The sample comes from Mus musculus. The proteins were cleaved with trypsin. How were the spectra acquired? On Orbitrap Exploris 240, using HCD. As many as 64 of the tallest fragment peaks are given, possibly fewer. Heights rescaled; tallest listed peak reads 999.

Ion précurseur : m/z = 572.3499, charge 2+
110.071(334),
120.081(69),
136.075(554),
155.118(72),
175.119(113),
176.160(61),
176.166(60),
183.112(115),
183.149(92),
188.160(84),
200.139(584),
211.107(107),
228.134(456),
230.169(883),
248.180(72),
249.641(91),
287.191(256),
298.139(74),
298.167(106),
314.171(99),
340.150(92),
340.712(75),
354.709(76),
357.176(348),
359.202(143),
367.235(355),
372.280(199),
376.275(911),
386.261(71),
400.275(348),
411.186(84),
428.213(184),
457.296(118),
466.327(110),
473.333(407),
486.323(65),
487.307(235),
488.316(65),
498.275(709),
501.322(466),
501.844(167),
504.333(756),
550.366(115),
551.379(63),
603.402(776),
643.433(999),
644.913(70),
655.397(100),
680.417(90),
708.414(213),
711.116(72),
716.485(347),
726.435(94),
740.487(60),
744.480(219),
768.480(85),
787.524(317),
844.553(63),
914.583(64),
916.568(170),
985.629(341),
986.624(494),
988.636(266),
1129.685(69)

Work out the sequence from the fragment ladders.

For precursor m/z 572.3499 and charge 2+: neutral mass 1142.685 Da.

y ladder from the C-terminus, baseline water + proton = 19.018:
y1 376.275: +357.257 = K(+229.16)
y2 504.333: +128.058 = Q
y3 603.402: +99.069 = V
y4 716.485: +113.083 = L/I
y5 787.524: +71.039 = A
y6 916.568: +129.044 = E
Last y ion to whole peptide (MH+): 227.12 = possibly A + R, or L/I + N, or Q + V

b ions in order from the N-terminus, measured from a proton (1.007):
b2 228.134: +227.127 = possibly A + R, or L/I + N, or Q + V
b3 357.176: +129.042 = E
b4 428.213: +71.037 = A

These singly charged ions give only part of the sequence: <227.127>EALVQK(tmt). Any L could be I.

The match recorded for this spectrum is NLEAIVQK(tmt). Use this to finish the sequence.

Gap 227.127 -> NL (227.127)
The peptide's calculated mass is 1142.686 Da.

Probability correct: 99%
What each peak is: 200.14: a2, 211.11: b2-NH3, 228.13: b2, 230.17: whole tag, 314.17: internal-LEA, 340.15: b3-NH3, 357.18: b3, 376.28: y1, 411.19: b4-NH3, 428.21: b4, 486.32: y2-H2O, 487.31: y2-NH3, 504.33: y2, 603.40: y3, 716.49: y4, 787.52: y5, 916.57: y6